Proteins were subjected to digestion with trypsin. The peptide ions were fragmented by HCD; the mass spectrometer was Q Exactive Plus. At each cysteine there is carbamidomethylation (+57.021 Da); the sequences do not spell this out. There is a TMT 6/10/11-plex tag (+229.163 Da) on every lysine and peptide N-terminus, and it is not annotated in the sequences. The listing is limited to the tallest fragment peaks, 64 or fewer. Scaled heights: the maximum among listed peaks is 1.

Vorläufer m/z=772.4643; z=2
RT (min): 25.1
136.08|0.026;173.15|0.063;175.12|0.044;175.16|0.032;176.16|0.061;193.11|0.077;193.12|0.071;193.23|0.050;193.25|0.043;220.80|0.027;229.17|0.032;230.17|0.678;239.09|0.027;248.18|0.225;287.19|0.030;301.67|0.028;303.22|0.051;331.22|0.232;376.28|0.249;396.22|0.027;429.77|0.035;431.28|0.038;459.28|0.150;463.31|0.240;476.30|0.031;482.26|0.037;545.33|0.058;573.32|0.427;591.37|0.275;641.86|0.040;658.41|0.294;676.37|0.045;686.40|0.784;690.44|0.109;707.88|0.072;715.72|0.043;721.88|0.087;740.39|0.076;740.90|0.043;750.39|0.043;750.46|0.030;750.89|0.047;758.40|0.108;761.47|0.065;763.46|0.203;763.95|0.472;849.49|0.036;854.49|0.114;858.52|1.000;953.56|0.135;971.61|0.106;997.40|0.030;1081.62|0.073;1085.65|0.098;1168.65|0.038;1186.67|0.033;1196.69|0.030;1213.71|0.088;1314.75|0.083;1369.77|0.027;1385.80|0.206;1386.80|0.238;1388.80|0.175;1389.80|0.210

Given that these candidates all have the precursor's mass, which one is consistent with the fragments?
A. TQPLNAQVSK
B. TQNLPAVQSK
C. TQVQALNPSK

Choose B, TQNLPAVQSK. Counting the matched b and y ions gives 11 for A, 18 for B and 11 for C.

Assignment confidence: almost certain, 99%
Annotated peaks: 376.28: y1, 463.31: y2, 591.37: y3, 690.44: y4, 761.47: y5, 858.52: y6, 429.77: y6^2+, 971.61: y7, 1085.65: y8, 1213.71: y9, 331.22: b1, 459.28: b2, 573.32: b3, 686.40: b4, 854.49: b6, 953.56: b7, 1081.62: b8, 1168.65: b9, 1196.69: y9-17, 303.22: a1, 431.28: a2, 545.33: a3, 658.41: a4, 763.46: precursor-18^2+, 763.95: precursor-17^2+, 396.22: internal NLPA, 230.17: intact tag